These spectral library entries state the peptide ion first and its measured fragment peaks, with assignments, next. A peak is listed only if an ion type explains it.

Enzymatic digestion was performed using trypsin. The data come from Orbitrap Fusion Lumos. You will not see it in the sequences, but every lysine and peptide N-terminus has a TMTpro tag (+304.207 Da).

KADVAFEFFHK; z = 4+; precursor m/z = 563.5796
(110.071 29) Imm-H
(120.081 42) Imm-F
(277.118 5) internal FE
(285.134 6) internal FH
(294.693 42) y2++
(305.214 16) whole tag
(368.227 9) y3++
(441.760 10) y4++
(451.319 100) y1
(462.293 38) b3++
(511.827 27) b4++
(547.346 67) b5++
(588.378 54) y2
(620.881 37) b6++
(685.401 80) b7++
(735.448 17) y3
(758.935 22) b8++
(832.472 6) b9++
(882.515 8) y4
(1158.619 4) y6
Match probability: 0.99

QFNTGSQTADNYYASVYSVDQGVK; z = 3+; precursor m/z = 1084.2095
(136.075 15) Imm-Y
(301.113 5) internal ADN
(305.213 7) whole tag
(402.160 6) internal TADN
(433.272 13) b1
(441.176 4) internal NYY
(451.319 100) y1
(550.387 23) y2
(580.341 15) b2
(607.407 61) y3
(694.382 21) b3
(718.440 18) y4-NH3
(735.468 23) y4
(795.429 20) b4
(850.493 34) y5
(852.454 15) b5
(939.482 28) b6
(949.560 12) y6
(1036.599 23) y7
(1049.541 5) b7-H2O
(1067.544 25) b7
(1168.591 17) b8
(1199.651 36) y8
(1221.610 5) b9-H2O
(1239.624 12) b9
(1298.717 6) y9
(1354.659 14) b10
(1355.656 16) b10 isotope
(1385.753 9) y10
(1456.791 7) y11
(1468.704 8) b11
(1469.699 14) b11 isotope
Match probability: 0.99

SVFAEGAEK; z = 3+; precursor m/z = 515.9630
(120.080 26) Imm-F
(201.087 15) internal AE
(258.108 10) internal AEG
(281.679 21) y2-H2O++
(305.214 17) whole tag
(392.243 26) b1
(451.319 100) y1
(463.320 7) a2
(491.313 62) b2
(562.352 11) y2-H2O
(580.360 43) y2
(610.386 13) a3
(638.382 63) b3
(651.397 6) y3
(708.422 21) y4
(709.418 53) b4
(838.458 14) b5
(895.480 8) b6
Match probability: 0.99